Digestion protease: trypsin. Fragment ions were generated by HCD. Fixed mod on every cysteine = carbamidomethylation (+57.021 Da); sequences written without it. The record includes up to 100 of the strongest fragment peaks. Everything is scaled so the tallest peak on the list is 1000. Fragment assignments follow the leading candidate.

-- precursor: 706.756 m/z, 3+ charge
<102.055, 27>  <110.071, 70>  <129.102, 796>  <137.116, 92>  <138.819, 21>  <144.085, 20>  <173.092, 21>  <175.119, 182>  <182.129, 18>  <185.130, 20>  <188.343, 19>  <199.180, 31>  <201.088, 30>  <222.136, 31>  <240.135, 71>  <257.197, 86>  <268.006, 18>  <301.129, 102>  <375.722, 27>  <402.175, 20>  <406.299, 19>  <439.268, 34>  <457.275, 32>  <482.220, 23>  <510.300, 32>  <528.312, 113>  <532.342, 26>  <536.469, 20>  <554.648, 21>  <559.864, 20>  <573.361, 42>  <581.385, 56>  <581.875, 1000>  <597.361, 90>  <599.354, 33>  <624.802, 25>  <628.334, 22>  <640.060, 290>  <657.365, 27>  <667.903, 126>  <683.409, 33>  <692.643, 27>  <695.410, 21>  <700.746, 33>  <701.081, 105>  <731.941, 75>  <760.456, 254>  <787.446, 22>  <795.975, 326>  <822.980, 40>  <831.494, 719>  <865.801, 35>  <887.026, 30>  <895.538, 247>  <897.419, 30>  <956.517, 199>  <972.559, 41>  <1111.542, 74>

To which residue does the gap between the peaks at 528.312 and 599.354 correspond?
The residue mass of alanine (A) is 71.037, which matches the gap of 71.042.

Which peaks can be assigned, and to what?
581.88 -> y10^2, 831.49 -> y16^2, 795.98 -> y15^2, 640.06 -> y18^3, 760.46 -> y14^2, 895.54 -> y17^2, 956.52 -> b10, 175.12 -> y1, 667.90 -> y12^2, 528.31 -> b5, 701.08 -> p-NH3^3, 597.36 -> y17^3, 257.20 -> int(KK), 731.94 -> y13^2, 581.39 -> y5, 573.36 -> y10-NH3^2, 972.56 -> b19^2, 822.98 -> y16-NH3^2, 439.27 -> b4-H2O, 599.35 -> b6, 700.75 -> p-H2O^3, 510.30 -> b5-H2O, 457.28 -> b4, 201.09 -> b2, 887.03 -> y17-NH3^2, 102.06 -> Imm-E, 532.34 -> y9^2, 173.09 -> a2

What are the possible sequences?
AEKKAAGKGDVPTKRPPVLR - very high, 99%